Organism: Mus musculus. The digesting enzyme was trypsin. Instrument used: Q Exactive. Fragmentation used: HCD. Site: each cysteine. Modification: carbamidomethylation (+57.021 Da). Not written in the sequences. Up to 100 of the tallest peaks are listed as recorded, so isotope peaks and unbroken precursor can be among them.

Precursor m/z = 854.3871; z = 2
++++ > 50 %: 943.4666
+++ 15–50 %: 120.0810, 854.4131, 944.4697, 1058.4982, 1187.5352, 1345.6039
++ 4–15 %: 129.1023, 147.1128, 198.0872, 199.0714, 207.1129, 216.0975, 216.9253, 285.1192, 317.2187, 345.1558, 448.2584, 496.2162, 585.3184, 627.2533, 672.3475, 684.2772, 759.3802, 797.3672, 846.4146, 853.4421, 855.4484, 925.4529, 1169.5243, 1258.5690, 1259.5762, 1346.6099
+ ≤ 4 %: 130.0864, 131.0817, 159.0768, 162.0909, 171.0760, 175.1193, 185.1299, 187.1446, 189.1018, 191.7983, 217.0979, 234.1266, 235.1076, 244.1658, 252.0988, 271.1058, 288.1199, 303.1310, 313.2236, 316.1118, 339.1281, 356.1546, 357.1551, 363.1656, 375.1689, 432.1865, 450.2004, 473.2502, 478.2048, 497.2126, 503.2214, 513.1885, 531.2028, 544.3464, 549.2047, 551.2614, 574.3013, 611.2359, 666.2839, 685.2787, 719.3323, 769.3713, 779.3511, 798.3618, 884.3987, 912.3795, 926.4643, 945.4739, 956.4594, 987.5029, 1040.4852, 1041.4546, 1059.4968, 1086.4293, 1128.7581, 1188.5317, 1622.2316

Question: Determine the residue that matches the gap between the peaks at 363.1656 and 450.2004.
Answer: Between the peaks lies a gap of 87.0348, matching serine (S), for which the residue mass is 87.0320.

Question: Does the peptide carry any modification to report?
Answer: None to report.

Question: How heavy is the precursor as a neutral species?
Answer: 1706.760 Da, which is the difference m/z − 1.00728 multiplied by 2.

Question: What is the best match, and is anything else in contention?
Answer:
1. FSQSAEDPSSSHMGIK, 0.99

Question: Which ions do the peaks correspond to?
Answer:
943.47,y_9
120.08,imm. F
944.47,y_9 iso1
1058.50,y_10
1345.60,y_13
1187.54,y_11
216.10,int SQ
1258.57,y_12
129.10,y_1-H2O
448.26,y_4
627.25,int PSSSHM
345.16,b_3-H2O
585.32,y_5
925.45,y_9-H2O
198.09,int SQ-H2O
147.11,y_1
1346.61,y_13 iso1
672.35,y_6
317.22,y_3
846.41,y_8
1169.52,y_11-H2O
207.11,a_2
759.38,y_7
285.12,int SQS-H2O
496.22,int PSSSH
1259.58,y_12 iso1
432.19,b_4-H2O
1188.53,y_11 iso1
130.09,y_1-NH3
1059.50,y_10 iso1
217.10,b_2-H2O
235.11,b_2
503.22,b_5-H2O
450.20,b_4
159.08,int SA
945.47,y_9 iso2
926.46,y_9-H2O iso1
1040.49,y_10-H2O
363.17,b_3
303.13,int SQS
316.11,int AED
288.12,int SAE
131.08,int SA-CO

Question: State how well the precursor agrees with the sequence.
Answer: Against the calculated m/z of 854.3858, the error is +1.5 ppm.

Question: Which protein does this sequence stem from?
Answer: Seminal vesicle secretory protein 5 (Svs5, P30933), residues 26 to 41.

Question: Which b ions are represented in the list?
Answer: b2, b3 and b4.